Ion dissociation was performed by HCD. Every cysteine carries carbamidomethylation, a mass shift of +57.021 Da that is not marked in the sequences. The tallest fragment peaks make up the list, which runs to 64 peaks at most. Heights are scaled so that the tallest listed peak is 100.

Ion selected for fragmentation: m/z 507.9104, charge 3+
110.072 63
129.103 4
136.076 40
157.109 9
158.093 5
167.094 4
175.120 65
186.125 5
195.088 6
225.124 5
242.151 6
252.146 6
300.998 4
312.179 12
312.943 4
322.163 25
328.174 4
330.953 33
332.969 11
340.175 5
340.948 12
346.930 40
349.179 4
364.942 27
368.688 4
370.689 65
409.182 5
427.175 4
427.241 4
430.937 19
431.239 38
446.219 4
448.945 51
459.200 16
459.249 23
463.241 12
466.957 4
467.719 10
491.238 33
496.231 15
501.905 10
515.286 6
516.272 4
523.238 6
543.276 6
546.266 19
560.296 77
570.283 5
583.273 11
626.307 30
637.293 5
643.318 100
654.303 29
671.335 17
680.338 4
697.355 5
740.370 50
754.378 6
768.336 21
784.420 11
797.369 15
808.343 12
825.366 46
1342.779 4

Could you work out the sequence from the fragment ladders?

Precursor record: m/z 507.9104 | charge 3+ | neutral mass 1520.709 Da.

y series from the C-terminal end, starting value H2O + H+ (19.018):
y1 175.120: +156.102 = R
y2 312.179: +137.059 = H
y3 459.249: +147.070 = F
y4 560.296: +101.047 = T
y5 697.355: +137.059 = H
y6 754.378: +57.023 = G
The last y ion falls 767.34 short of MH+, which corresponds to a stretch that the mass alone does not identify

b series (read from the N-terminus; start 1.007, a proton):
b? 328.174: +327.167 = a stretch that the mass alone does not identify
b? 491.238: +163.064 = Y
b? 654.303: +163.065 = Y
b? 825.366: +171.063 = perhaps G + N (order unknown)

The complement of y 754.378 lies 114.04 from b 654.303: N

The steps fix [gap 327.167]YYNGHTFHR, where a mass stands for residues that they leave open.

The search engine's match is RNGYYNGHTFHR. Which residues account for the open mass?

The gap of 327.167 is RNG, calculated 327.166.
Its calculated mass is 1520.702 Da, and the precursor gives 1520.709.

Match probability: 99%
Identified fragments: 110.072 -> imm H; 136.076 -> imm Y; 157.109 -> y1-H2O; 158.093 -> y1-NH3; 175.120 -> y1; 312.179 -> y2; 328.174 -> b3; 340.175 -> y5-H2O++; 349.179 -> y5++; 368.688 -> y6-H2O++; 459.249 -> y3; 463.241 -> a4; 491.238 -> b4; 501.905 -> parent-H2O+++; 523.238 -> b9-H2O++; 560.296 -> y4; 626.307 -> a5; 654.303 -> b5; 697.355 -> y5; 754.378 -> y6; 797.369 -> a7; 808.343 -> b7-NH3; 825.366 -> b7